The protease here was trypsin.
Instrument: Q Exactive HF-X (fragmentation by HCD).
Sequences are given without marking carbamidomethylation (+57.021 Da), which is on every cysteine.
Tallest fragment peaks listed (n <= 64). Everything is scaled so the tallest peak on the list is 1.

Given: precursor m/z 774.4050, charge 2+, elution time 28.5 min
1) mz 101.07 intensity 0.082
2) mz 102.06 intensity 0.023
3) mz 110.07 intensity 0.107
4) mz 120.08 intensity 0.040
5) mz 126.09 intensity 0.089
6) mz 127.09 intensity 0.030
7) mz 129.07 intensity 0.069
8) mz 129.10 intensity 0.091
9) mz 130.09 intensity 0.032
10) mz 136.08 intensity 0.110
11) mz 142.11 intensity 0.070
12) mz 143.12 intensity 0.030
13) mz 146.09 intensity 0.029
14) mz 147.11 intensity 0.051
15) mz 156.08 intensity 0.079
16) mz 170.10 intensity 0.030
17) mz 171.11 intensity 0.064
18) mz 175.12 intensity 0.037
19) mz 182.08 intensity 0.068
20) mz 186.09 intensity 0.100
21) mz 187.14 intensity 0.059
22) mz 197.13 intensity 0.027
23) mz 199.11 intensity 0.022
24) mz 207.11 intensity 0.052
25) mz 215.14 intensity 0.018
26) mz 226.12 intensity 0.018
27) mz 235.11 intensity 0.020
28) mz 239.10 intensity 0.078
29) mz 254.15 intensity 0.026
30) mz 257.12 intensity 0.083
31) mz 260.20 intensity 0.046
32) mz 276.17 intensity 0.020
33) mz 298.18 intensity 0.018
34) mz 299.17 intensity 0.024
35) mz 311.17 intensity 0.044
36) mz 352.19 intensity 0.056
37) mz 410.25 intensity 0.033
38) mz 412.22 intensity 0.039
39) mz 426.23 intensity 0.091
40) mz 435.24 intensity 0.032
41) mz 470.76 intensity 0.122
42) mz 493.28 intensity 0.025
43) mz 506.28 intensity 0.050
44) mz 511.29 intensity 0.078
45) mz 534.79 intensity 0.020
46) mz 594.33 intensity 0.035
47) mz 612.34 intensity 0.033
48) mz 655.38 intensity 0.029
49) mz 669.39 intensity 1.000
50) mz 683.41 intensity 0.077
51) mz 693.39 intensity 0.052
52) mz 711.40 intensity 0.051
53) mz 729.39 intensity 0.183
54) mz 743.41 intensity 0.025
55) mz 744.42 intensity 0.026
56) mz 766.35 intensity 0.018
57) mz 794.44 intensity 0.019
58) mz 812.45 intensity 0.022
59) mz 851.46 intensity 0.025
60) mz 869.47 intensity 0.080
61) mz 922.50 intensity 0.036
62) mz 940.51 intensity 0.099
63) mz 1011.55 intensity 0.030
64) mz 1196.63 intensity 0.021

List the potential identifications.
TPVNVTVTGAAGQIGY
Estimated confidence: 99%
Not ruled out: none close

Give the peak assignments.
101.07 is Q immonium | 136.08 is Y immonium | 171.11 is a2 | 182.08 is y1 | 199.11 is b2 | 239.10 is y2 | 257.12 is AGQ internal | 298.18 is b3 | 299.17 is GQI internal | 311.17 is PVN internal | 352.19 is y3 | 412.22 is b4 | 493.28 is b5-H2O | 511.29 is b5 | 594.33 is b6-H2O | 612.34 is b6 | 683.41 is a7 | 693.39 is b7-H2O | 711.40 is b7 | 794.44 is b8-H2O | 812.45 is b8 | 851.46 is b9-H2O | 869.47 is b9 | 922.50 is b10-H2O | 940.51 is b10 | 1011.55 is b11 | 1196.63 is b13

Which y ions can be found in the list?
y1, y2 and y3.

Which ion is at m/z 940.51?
Peak m/z 940.51 -> b10: the first 10 residues (TPVNVTVTGA), charge 1+.

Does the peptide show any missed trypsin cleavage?
None.